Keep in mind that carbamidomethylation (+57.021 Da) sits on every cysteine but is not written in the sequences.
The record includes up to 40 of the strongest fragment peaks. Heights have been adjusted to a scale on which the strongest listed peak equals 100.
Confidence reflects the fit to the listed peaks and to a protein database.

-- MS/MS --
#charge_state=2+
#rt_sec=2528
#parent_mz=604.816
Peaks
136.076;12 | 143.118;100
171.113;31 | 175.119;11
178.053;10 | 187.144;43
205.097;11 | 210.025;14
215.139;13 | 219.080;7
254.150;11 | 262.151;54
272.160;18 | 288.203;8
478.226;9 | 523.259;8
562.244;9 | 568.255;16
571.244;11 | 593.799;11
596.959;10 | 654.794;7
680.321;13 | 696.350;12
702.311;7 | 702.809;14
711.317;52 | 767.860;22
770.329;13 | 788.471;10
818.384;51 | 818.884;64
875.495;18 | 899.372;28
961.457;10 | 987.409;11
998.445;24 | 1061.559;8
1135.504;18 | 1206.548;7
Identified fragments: {"175.119": "y1 +R", "288.203": "y2 +I", "788.471": "y7", "875.495": "y8 +S", "1061.559": "y10 +GE", "205.097": "b2 +FG"}
Proposed sequence: FGESSTQALIR (highly likely, 90%)
Modifications: none
Molecular formula: C52H85N15O18
Calculated mass: 1207.6197 Da
Intensity explained: 8%
Bond coverage: 6 of 10
Residues the ladder does not order: S5-L9

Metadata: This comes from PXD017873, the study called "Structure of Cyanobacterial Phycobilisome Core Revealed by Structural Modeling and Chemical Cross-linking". Organism of origin: Synechocystis sp. PCC 6803 substr. GT-S. Experimental condition: treatment: BS3 chemical cross-linking. Proteolysis was carried out with trypsin. For these measurements the instrument was Q Exactive HF.